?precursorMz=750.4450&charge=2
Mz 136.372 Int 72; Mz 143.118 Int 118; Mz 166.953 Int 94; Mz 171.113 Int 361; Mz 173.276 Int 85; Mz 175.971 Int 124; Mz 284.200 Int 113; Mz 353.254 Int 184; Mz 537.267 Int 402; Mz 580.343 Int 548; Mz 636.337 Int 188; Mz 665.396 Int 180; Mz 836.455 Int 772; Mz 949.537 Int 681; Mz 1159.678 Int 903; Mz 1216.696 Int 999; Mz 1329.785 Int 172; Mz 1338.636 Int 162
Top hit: VALGPILSIVFENK (confidence 99%)
Modified residues: none
Precursor mass error: -0.3 ppm
Intensity explained: 88%
Protein match: DUF3501 family protein (FEAC_15370, A0A0D8FU05)
Protein positions: 36-49
Neutral mass: 1498.875 Da
Order not shown by the fragments: V1-A2, P5-I6, S8-I9, F11-K14
Fragment assignments:
m/z 1216.70: y11+
m/z 1159.68: y10+
m/z 836.46: y7+
m/z 949.54: y8+
m/z 580.34: y10++
m/z 537.27: y4+
m/z 171.11: b2+
m/z 636.34: y5+
m/z 665.40: y12++
m/z 1329.79: y12+
m/z 143.12: a2+
m/z 284.20: b3+

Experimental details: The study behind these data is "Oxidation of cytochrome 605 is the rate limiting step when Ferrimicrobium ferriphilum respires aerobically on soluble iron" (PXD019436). The sample was sourced from Ferrimicrobium acidiphilum DSM 19497. Experimental condition: strain: DSM 19497; material: cells. Protease used: trypsin. Mass spectrometer: Orbitrap Fusion. Fragmentation method: HCD.